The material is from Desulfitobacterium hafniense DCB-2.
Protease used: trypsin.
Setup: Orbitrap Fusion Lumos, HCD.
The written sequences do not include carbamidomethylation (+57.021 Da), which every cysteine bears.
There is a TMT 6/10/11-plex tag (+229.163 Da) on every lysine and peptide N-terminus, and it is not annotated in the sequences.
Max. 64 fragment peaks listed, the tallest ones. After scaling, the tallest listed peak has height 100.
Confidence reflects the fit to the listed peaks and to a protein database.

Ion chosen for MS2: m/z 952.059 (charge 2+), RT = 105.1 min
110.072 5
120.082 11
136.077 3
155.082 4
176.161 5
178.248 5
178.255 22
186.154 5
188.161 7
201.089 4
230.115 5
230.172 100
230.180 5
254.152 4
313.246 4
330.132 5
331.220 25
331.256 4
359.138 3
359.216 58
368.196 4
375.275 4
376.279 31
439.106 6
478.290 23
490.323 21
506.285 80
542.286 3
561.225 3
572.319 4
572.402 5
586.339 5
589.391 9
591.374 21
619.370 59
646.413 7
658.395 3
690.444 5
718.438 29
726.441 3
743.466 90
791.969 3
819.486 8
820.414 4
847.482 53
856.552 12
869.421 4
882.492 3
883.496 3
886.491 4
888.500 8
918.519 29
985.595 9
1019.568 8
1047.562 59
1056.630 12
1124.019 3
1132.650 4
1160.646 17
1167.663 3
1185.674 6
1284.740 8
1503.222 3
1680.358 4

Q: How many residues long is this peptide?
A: A total of 13 residues.

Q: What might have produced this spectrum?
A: EFIVEAELPGVNK - confident, 99%

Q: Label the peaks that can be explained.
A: 376.28 -> y1 +K, 490.32 -> y2 +N, 589.39 -> y3 +V, 646.41 -> y4 +G, 743.47 -> y5 +P, 856.55 -> y6 +L, 985.60 -> y7 +E, 1056.63 -> y8 +A, 1185.67 -> y9 +E, 1284.74 -> y10 +V, 359.22 -> b1 +E, 506.29 -> b2 +F, 619.37 -> b3 +I, 718.44 -> b4 +V, 847.48 -> b5 +E, 918.52 -> b6 +A, 1047.56 -> b7 +E, 1160.65 -> b8 +L, 726.44 -> y5-NH3, 1167.66 -> y9-H2O, 331.22 -> a1, 478.29 -> a2, 591.37 -> a3, 690.44 -> a4, 819.49 -> a5, 1019.57 -> a7, 1132.65 -> a8, 155.08 -> PG internal, 201.09 -> EA internal, 254.15 -> PGV internal, 330.13 -> EAE internal, 368.20 -> PGVN internal, 120.08 -> F immonium, 230.17 -> whole tag

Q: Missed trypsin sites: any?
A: There are none.